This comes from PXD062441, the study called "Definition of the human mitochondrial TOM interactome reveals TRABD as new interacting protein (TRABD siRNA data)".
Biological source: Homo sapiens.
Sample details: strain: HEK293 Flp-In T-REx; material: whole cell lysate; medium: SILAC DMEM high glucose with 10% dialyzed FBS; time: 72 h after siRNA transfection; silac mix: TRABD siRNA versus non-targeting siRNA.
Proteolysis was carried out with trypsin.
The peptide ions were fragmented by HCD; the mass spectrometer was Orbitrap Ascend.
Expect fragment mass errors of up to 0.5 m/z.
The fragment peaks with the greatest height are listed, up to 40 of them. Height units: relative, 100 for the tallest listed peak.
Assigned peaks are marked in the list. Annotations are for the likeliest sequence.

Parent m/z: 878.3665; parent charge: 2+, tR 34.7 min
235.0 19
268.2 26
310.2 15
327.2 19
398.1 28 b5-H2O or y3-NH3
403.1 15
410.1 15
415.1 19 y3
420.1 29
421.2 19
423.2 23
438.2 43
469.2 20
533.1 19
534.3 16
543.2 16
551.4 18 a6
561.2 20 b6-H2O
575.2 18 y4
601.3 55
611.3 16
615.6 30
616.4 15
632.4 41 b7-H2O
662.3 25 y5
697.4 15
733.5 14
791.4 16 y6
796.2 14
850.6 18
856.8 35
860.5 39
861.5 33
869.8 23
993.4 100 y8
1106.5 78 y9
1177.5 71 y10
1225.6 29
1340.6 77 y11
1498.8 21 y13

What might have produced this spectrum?
- AGEGTYALDSESC[Carbamidomethyl]MEK[Label:13C(6)15N(2)] - confident, 99%